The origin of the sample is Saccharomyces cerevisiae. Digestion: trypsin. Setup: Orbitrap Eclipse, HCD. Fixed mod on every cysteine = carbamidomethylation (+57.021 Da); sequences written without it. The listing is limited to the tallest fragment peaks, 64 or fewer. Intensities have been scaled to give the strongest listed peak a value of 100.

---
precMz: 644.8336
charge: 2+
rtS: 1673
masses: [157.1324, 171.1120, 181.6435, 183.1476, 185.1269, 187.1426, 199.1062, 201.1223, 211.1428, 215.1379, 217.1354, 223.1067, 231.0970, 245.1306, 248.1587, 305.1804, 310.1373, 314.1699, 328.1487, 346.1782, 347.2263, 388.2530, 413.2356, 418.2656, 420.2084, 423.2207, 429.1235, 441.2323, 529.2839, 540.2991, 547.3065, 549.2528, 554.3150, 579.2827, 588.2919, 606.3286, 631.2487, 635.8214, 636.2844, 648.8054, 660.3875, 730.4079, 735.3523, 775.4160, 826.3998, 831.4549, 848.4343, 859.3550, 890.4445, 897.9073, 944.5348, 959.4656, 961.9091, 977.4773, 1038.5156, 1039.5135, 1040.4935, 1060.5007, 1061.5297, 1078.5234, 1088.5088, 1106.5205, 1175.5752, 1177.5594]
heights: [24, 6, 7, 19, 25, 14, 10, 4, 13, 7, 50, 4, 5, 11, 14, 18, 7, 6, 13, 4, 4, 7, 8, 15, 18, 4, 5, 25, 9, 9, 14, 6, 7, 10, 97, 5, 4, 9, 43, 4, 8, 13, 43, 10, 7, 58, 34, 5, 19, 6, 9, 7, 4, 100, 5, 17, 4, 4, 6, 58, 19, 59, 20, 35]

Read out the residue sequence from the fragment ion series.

Precursor at m/z 644.8336 and 2+, hence neutral mass 1287.653 Da.

y series read C-terminus first; origin at water plus a proton (19.018):
y2 248.1587: +229.1409 = possibly K + T (order not shown)
y3 305.1804: +57.0217 = G
y4 420.2084: +115.0280 = tentatively D
y5 549.2528: +129.0444 = E
y6 636.2844: +87.0316 = S
y7 735.3523: +99.0679 = V
y8 848.4343: +113.0820 = L/I
y9 977.4773: +129.0430 = E
y10 1078.5234: +101.0461 = T
y11 1175.5752: +97.0518 = P
Taking the last y ion from MH+ leaves 113.08 = L/I

b series (read from the N-terminus; start 1.007, a proton):
b2 211.1428: +210.1355 = possibly L/I + P (order not shown)
b4 441.2323: +230.0895 = possibly E + T, or M + V (order not shown)
b5 554.3150: +113.0827 = L/I

Together the steps give LPTELVSE{115.0280}G{229.1409}, with each open stretch written as its mass. I and L are not distinguished.

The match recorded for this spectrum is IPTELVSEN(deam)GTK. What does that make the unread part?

115.0280 = N(deam) (calculated 115.027)
229.1409 = TK (calculated 229.143)
Its calculated mass is 1287.656 Da, and the precursor gives 1287.653.

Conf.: 99%
Labelled peaks: 977.4773 [y9], 588.2919 [y11(2+)], 1078.5234 [y10], 735.3523 [y7], 636.2844 [y6], 848.4343 [y8], 441.2323 [b4], 1175.5752 [y11], 183.1476 [a2], 420.2084 [y4], 305.1804 [y3], 248.1587 [y2], 328.1487 [int. PTE], 211.1428 [b2], 199.1062 [int. PT], 579.2827 [y11-H2O(2+)], 540.2991 [int. PTELV], 635.8214 [p-H2O(2+)], 413.2356 [a4], 554.3150 [b5], 959.4656 [y9-H2O], 310.1373 [y6-NH3(2+)], 171.1120 [int. PT-CO], 549.2528 [y5], 231.0970 [int. TE], 1060.5007 [y10-H2O], 423.2207 [b4-H2O]